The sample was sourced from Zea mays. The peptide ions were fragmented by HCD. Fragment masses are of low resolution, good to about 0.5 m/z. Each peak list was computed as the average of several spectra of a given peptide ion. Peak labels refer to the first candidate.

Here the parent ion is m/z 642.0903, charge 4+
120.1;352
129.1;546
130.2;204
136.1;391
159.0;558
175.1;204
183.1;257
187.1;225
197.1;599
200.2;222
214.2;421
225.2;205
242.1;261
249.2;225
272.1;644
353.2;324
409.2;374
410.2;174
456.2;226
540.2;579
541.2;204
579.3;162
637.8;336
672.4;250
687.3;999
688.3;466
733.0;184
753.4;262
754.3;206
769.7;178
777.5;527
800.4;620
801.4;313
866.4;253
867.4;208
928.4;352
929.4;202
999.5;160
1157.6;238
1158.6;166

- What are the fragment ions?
  175.1 is y1 +R | 272.1 is y2 +P | 409.2 is y3 +H | 540.2 is y4 +M | 687.3 is y5 +F | 800.4 is y6 +L | 928.4 is y7 +Q | 999.5 is y8 +A | 1157.6 is y10 +GT | 579.3 is y10(2+) | 672.4 is y11(2+) +W | 777.5 is y13(2+) +PL | 733.0 is y19(3+) | 242.1 is b2 +QL | 225.2 is b2-NH3 | 353.2 is b3-NH3 | 753.4 is b7-H2O | 866.4 is b8-H2O | 214.2 is a2 | 637.8 is precursor-H2O(4+) | 120.1 is imm. F | 159.0 is imm. W | 541.2 is y4 isotope | 688.3 is y5 isotope | 801.4 is y6 isotope | 929.4 is y7 isotope | 1158.6 is y10 isotope

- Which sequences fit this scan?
  QLQGETNIKPLWGTAQLFMHPR
Match probability: 99%
Next best: none

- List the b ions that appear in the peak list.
  b2.

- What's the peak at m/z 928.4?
  The peak at m/z 928.4 belongs to y7, i.e. the last 7 residues (QLFMHPR), charge 1+.

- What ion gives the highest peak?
  m/z 687.3 is assigned as y5, that is, the last 5 residues (FMHPR), charge 1+.

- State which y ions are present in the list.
  y1, y2, y3, y4, y5, y6, y7, y8, y10, y11, y13 and y19.